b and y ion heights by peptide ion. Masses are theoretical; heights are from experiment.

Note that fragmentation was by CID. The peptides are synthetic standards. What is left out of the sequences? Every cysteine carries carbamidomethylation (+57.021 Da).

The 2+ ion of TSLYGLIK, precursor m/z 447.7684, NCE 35
147.113 2 y1
189.087 27 b2
260.197 3 y2
302.171 5 b3
353.729 7 y6^2
373.281 1 y3
397.245 2 y7^2
430.302 18 y4
465.234 3 b4
593.366 46 y5
635.340 2 b6
706.450 100 y6
748.424 4 b7
793.482 8 y7

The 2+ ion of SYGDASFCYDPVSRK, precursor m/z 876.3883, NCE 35
308.124 2 b3
390.246 4 y3
423.151 1 b4
494.188 2 b5
512.748 1 y8^2
581.220 2 b6
586.367 100 y5
629.798 6 y10^2
665.316 54 y11^2
701.394 12 y6
722.830 7 y12^2
728.289 4 b7
751.341 26 y13^2
832.872 8 y14^2
864.457 10 y7
1024.488 19 y8
1051.383 2 b9
1166.410 41 b10
1171.556 11 y9
1258.589 12 y10
1329.626 5 y11
1362.531 1 b12
1501.674 4 y13
1605.664 1 b14

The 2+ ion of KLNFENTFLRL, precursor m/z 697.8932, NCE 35
242.186 5 b2
288.203 10 y2
356.229 4 b3
401.287 8 y3
503.298 5 b4
520.282 1 y8^2
548.355 16 y4
577.304 1 y9^2
632.340 45 b5
649.403 24 y5
746.383 8 b6
763.446 55 y6
847.431 4 b7
892.489 56 y7
994.499 6 b8
1039.557 49 y8
1107.583 9 b9
1153.600 100 y9
1266.684 55 y10

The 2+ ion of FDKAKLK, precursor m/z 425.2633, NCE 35
147.113 20 y1
260.197 20 y2
263.103 40 b2
294.216 70 y5^2
352.211 30 b6^2
388.292 20 y3
391.198 20 b3
459.329 70 y4
462.235 20 b4
587.424 100 y5
590.330 30 b5
702.451 30 y6
703.414 70 b6

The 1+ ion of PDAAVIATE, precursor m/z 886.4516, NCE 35
284.124 8 b3
355.161 21 b4
433.229 3 y4
454.230 52 b5
532.298 3 y5
567.314 76 b6
603.335 2 y6
638.351 100 b7
674.372 3 y7
739.398 78 b8

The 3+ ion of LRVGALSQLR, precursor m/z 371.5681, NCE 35
175.119 8 y1
208.634 3 y3^2
249.163 8 b5^2
252.150 48 y4^2
270.192 6 b2
288.203 35 y2
305.705 100 b6^2
308.692 19 y5^2
349.221 45 b7^2
413.251 24 b8^2
416.262 42 y3
422.256 3 y8^2
426.282 8 b4
469.793 6 b9^2
497.319 55 b5
503.294 89 y4
610.404 29 b6
616.378 3 y5
697.436 3 b7

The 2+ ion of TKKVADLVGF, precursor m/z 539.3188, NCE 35
166.086 27 y1
223.108 59 y2
230.150 18 b2
322.176 16 y3
358.245 7 b3
378.734 7 b7^2
424.747 2 y8^2
428.269 94 b8^2
435.260 15 y4
456.779 62 b9^2
457.313 41 b4
488.795 7 y9^2
528.350 33 b5
550.287 4 y5
621.324 9 y6
643.377 39 b6
720.393 5 y7
756.461 35 b7
848.488 40 y8
855.530 100 b8
912.551 22 b9

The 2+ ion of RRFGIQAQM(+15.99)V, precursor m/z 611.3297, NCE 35
265.122 15 y2
313.210 21 b2
379.725 24 b6^2
393.180 12 y3
415.243 21 b7^2
460.278 9 b3
464.217 9 y4
479.272 64 b8^2
517.299 9 b4
533.279 12 y9^2
552.790 100 b9^2
592.276 18 y5
758.442 6 b6
762.381 6 y7
829.479 9 b7
909.450 12 y8
957.538 6 b8
1065.551 6 y9

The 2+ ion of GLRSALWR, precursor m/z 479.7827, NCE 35
171.113 6 b2
175.119 47 y1
243.145 6 b5^2
299.687 11 b6^2
327.214 34 b3
361.198 22 y2
392.727 26 b7^2
394.730 17 y6^2
414.246 16 b4
451.272 32 y7^2
474.282 16 y3
485.283 6 b5
545.319 30 y4
598.367 84 b6
632.352 95 y5
784.446 100 b7

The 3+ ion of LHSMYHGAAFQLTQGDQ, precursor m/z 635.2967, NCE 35
251.150 1 b2
262.103 2 y2
319.125 5 y3
447.183 10 y4
449.205 2 b8^2
484.724 5 b9^2
548.231 18 y5
558.258 10 b10^2
622.287 17 b11^2
661.315 6 y6
678.830 27 b12^2
729.353 36 b13^2
789.374 3 y7
793.383 48 b14^2
821.893 20 b15^2
827.370 2 y15^2
879.407 100 b16^2
936.442 2 y8

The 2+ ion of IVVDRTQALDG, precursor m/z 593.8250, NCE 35
191.066 8 y2
213.160 11 b2
304.150 7 y3
312.228 3 b3
375.187 8 y4
427.255 3 b4
442.253 18 b8^2
487.749 8 y9^2
498.795 45 b9^2
503.246 4 y5
537.283 1 y10^2
556.309 100 b10^2
583.356 3 b5
604.294 2 y6
684.404 6 b6
760.395 3 y7
812.462 27 b7
875.422 12 y8
883.500 38 b8
974.490 40 y9
996.584 38 b9
1073.559 1 y10

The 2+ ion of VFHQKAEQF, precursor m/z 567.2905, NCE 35
247.144 3 b2
294.145 6 y2
384.203 22 b3
420.722 2 b7^2
423.187 1 y3
444.222 100 y7^2
484.751 40 b8^2
494.225 9 y4
512.262 8 b4
517.756 18 y8^2
622.320 13 y5
640.357 4 b5
711.394 4 b6
750.378 17 y6
840.436 19 b7
887.437 15 y7
968.495 2 b8

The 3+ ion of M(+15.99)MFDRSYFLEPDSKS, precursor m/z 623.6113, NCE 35
234.145 1 y2
267.132 6 y5^2
279.083 4 b2
321.177 12 y3
331.653 2 y6^2
388.195 4 y7^2
392.659 3 b6^2
426.152 4 b3
436.204 3 y4
461.729 8 y8^2
474.191 11 b7^2
533.257 100 y5
541.179 8 b4
543.261 9 y9^2
547.725 16 b8^2
586.777 7 y10^2
604.267 26 b9^2
662.299 26 y6
664.828 3 y11^2
668.789 77 b10^2
697.280 3 b5
717.315 1 b11^2
722.341 10 y12^2
774.828 3 b12^2
775.383 26 y7
784.312 3 b6
795.875 48 y13^2
818.345 8 b13^2
861.396 4 y14^2
882.392 10 b14^2
922.452 13 y8
947.375 19 b7
1094.443 15 b8
1207.527 6 b9
1336.570 5 b10

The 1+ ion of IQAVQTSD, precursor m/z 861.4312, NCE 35
242.150 3 b2
313.187 19 b3
412.255 43 b4
450.183 88 y4
540.314 100 b5
549.251 38 y5
620.289 55 y6
641.362 90 b6
728.394 91 b7
748.347 8 y7